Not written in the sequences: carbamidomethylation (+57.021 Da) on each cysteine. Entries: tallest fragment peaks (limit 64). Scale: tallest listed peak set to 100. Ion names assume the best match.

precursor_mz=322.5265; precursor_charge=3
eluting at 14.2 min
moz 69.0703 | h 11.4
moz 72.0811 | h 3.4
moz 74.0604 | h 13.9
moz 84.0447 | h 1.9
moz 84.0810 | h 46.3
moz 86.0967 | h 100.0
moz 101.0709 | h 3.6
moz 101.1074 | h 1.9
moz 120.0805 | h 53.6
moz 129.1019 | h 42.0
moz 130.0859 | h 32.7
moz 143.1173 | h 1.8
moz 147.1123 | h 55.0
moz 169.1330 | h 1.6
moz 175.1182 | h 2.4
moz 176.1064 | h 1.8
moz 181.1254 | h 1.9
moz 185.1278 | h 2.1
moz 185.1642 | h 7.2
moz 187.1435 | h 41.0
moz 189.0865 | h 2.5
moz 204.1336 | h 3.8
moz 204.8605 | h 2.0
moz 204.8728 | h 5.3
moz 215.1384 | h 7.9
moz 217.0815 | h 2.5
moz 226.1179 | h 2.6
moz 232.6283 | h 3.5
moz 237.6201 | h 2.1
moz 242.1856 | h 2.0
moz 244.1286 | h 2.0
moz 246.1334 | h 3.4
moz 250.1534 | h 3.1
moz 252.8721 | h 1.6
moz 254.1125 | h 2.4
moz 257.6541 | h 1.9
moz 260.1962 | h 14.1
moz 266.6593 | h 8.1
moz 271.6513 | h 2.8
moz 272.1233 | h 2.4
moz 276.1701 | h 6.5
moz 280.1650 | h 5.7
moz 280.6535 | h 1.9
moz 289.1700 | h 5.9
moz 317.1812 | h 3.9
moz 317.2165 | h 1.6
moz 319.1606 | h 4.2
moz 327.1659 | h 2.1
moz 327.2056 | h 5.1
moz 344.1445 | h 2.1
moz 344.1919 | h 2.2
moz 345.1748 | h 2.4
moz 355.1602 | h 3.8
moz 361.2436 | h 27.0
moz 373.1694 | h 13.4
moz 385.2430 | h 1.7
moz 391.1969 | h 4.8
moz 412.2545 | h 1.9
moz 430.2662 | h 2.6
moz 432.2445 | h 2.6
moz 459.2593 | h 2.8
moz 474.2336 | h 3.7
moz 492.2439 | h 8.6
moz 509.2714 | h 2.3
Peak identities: 147.1123: y1; 74.0604: y1 2+; 260.1962: y2; 361.2436: y3; 181.1254: y3 2+; 276.1701: b2; 391.1969: b3; 492.2439: b4; 129.1019: y1-H2O; 130.0859: y1-NH3; 242.1856: y2-H2O; 474.2336: b4-H2O; 237.6201: b4-H2O 2+; 345.1748: b6-NH3 2+; 187.1435: internal TI-CO; 189.0865: internal DT-CO; 215.1384: internal TI; 217.0815: internal DT; 244.1286: internal KD; 84.0810: imm(K-NH3); 86.0967: imm(L/I); 101.1074: imm(K); 120.0805: imm(F)
What it could be:
1) FKDTITLK	secure, 99%
Modified residues: none
Error: -1.7 ppm
Matched intensity: 76%
Bonds covered: 6 of 7
Organism: Mus musculus
Stretches of unproven order: F1-K2

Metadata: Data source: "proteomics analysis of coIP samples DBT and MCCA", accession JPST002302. This one is from Mus musculus. Proteolysis: trypsin. The spectra come from Q Exactive, and fragmentation was by HCD.